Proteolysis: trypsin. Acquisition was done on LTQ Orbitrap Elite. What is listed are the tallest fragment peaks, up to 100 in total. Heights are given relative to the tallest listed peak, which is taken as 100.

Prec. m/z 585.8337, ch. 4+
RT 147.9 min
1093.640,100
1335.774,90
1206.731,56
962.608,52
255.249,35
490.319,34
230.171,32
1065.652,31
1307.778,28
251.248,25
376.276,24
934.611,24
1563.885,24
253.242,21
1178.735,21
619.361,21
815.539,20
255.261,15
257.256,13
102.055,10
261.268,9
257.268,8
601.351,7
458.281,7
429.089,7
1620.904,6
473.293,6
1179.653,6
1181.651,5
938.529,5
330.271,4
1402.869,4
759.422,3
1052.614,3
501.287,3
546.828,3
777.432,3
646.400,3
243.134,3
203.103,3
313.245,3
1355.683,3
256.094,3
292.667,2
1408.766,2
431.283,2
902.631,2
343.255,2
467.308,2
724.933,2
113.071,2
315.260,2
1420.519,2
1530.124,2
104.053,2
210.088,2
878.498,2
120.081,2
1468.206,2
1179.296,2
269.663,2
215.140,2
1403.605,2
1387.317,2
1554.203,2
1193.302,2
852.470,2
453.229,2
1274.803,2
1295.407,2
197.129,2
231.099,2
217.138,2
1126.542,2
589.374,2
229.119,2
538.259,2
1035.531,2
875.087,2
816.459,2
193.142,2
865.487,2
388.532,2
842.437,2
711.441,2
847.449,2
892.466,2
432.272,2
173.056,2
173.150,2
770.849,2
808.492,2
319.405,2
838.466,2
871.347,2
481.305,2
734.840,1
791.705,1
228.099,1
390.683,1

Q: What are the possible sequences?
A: {"[TMT6plex]-IDK[TMT6plex]FMLELDGTENK[TMT6plex]": 0.99}

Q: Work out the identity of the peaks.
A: 102.055 imm(E); 104.053 imm(M); 120.081 imm(F); 173.056 int(DG); 203.103 int(TE-CO); 215.140 int(LE-CO); 229.119 int(LD); 230.171 cleaved tag; 231.099 int(TE); 243.134 int(LE); 315.260 a1+; 343.255 b1+; 376.276 y1+; 458.281 b2+; 473.293 y2-NH3+; 490.319 y2+; 601.351 y3-H2O+; 619.361 y3+; 724.933 b8++; 759.422 y5-H2O+; 777.432 y5+; 815.539 b3+; 852.470 b11-H2O++; 934.611 a4+; 962.608 b4+; 1065.652 a5+; 1093.640 b5+; 1178.735 a6+; 1206.731 b6+; 1307.778 a7+; 1335.774 b7+; 1563.885 b9+; 1620.904 b10+

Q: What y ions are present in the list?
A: y1, y2, y3 and y5.

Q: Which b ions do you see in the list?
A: b1, b2, b3, b4, b5, b6, b7, b8, b9 and b10.